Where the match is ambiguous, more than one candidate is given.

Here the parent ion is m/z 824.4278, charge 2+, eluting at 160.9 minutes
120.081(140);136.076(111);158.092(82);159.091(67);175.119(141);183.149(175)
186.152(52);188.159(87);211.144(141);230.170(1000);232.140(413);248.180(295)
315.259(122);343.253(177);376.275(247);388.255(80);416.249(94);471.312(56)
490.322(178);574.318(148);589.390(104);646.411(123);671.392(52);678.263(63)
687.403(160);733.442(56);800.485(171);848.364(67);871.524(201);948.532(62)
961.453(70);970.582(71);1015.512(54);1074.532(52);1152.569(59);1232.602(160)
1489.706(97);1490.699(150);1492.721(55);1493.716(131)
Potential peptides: {"[TMT6plex]-WGTLLAVGC[Carbamidomethyl]NDGR": "very strong"}
Molecular formula: C68[13C]4H115N20[15N]O21S; Error: +0.5 ppm; Cleavages seen: 8 of 12; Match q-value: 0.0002; Source protein: Retinoblastoma-binding protein 5 (RBBP5, Q15291); Precursor neutral mass: 1646.841 Da
Peak identities: 158.092 is y1-NH3, 159.091 is imm W, 175.119 is y1, 230.170 is whole tag, 232.140 is y2, 388.255 is a1, 416.249 is b1, 574.318 is b3, 678.263 is y6, 687.403 is b4, 800.485 is b5, 848.364 is y8, 871.524 is b6, 961.453 is y9, 970.582 is b7, 1074.532 is y10, 1232.602 is y12

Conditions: Sampled organism(s): Homo sapiens. Conditions of this sample: material: lung tissue; clinical group: never-smoker lung adenocarcinoma without EGFR or ALK alteration; extract: tryptic peptides, high-pH reversed-phase fraction, global proteome; fraction: 21. Protease used: trypsin. Spectra were recorded on Q Exactive using HCD fragmentation.